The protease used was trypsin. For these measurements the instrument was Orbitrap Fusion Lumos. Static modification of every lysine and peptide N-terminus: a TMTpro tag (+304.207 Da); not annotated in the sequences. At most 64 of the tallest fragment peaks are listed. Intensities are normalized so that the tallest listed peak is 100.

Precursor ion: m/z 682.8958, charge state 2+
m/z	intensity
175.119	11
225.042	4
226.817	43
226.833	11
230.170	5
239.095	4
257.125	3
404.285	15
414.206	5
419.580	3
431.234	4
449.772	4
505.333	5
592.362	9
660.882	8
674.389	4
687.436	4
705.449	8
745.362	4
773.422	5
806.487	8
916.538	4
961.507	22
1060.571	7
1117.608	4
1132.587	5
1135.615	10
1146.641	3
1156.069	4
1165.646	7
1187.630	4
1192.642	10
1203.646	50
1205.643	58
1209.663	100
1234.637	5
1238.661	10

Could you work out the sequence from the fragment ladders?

The neutral mass calculated from the precursor m/z 682.8958 and charge 2+ is 1363.777 Da.

y-ion ladder, read starting at the C-terminus, from H2O plus a proton (19.018):
y1 175.119: +156.101 = R
y3 431.234: +256.115 = tentatively Q + Q
y 773.422: +342.188 = possibly R + W (order not shown)
y 961.507: +188.085 = possibly S + T (order not shown)
Spacing between the final y ion and MH+: 403.28 = V with the terminal +304.21

b series, read from the N-terminus, starting from a proton (1.007):
b1 404.285: +403.278 = V with the terminal +304.21
b2 505.333: +101.048 = T
b3 592.362: +87.029 = S
b4 705.449: +113.087 = L/I
b5 806.487: +101.038 = T

Between the cleavages of b 806.487 and y 431.234, by the precursor mass: 128.07 = Q

Putting the steps together: VTSLTQ[gap 256.115]R. This is not a full sequence. L stands for leucine or isoleucine, which have the same mass.

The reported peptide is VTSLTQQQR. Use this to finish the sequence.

- QQ: calculated 256.117, observed 256.115
The peptide's calculated mass is 1363.774 Da.

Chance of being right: 99%
Peaks accounted for: 175.119 y1+, 404.285 b1+, 414.206 y3-NH3+, 431.234 y3+, 505.333 b2+, 592.362 b3+, 674.389 p-NH3++, 687.436 b4-H2O+, 705.449 b4+, 773.422 y6+, 806.487 b5+, 916.538 b6-H2O+, 961.507 y8+